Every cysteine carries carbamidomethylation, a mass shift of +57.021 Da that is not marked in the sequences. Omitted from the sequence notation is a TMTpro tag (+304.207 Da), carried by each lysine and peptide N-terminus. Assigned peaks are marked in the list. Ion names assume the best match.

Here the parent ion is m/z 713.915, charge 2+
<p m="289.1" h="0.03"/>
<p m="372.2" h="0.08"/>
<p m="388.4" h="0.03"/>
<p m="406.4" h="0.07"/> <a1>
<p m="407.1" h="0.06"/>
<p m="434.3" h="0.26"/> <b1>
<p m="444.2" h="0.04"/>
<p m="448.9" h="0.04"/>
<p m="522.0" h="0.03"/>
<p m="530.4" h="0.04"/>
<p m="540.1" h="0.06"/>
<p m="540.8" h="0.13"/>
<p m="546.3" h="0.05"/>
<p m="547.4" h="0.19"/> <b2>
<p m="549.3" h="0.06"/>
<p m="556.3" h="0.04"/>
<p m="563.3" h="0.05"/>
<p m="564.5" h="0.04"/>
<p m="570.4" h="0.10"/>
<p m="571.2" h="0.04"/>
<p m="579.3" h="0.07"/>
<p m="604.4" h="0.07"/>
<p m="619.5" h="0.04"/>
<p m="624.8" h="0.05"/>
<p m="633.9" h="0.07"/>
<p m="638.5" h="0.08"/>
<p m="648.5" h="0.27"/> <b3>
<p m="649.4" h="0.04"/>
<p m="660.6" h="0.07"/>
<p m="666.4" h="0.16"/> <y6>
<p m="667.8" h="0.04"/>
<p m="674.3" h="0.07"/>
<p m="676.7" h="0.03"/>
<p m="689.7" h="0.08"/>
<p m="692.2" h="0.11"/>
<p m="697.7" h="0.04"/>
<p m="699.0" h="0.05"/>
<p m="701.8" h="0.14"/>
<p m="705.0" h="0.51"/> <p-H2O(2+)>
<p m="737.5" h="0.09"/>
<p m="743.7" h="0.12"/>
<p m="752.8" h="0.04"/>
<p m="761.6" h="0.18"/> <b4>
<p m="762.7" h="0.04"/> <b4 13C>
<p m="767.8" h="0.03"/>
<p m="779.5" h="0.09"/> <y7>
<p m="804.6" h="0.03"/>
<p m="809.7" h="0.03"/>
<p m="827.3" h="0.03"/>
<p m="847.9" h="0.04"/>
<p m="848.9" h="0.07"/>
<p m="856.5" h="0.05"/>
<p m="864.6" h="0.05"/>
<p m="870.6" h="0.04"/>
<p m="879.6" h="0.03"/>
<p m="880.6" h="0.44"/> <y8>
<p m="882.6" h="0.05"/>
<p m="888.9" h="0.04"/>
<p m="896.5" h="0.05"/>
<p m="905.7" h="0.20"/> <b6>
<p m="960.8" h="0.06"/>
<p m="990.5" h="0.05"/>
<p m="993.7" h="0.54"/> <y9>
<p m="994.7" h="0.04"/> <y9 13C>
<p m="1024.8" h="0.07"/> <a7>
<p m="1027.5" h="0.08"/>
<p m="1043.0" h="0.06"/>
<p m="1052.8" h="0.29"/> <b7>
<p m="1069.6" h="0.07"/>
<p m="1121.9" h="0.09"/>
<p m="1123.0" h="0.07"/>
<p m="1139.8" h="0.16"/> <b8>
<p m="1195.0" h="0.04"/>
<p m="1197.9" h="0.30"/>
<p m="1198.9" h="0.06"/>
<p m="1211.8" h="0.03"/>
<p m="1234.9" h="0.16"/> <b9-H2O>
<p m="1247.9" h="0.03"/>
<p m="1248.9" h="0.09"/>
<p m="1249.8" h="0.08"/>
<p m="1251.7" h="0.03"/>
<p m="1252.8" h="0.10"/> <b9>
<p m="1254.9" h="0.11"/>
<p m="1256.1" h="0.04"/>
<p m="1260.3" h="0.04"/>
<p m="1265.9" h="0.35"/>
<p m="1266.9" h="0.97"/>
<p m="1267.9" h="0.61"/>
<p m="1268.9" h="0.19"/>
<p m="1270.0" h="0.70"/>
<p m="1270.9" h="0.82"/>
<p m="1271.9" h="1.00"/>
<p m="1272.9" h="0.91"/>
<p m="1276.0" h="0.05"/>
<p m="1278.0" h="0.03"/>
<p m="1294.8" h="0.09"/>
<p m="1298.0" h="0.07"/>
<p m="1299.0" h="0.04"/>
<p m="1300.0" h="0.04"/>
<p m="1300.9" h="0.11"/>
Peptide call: ELTLSGFSLR
Estimated confidence: 99%
Lower-ranked matches: -
Theoretical neutral mass: 1425.8152 Da; Explained intensity: 27%; Bonds covered: 8 of 9; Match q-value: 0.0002; Protein match: PH domain leucine-rich repeat-containing protein phosphatase 2 (PHLPP2, Q6ZVD8); Protein positions: 474-483; Precursor neutral mass: 1425.815 Da; Stretches of unproven order: S5-G6

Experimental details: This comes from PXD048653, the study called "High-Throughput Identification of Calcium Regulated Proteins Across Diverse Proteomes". Sample species: Homo sapiens. Sample conditions: strain: HEK293T; material: cell lysate, soluble fraction after heating; treatment: thermal gradient 42-62 °C (PISA). Protease used: trypsin. Acquisition: CID on Orbitrap Eclipse. MS2 resolution: low (0.5 m/z tolerance).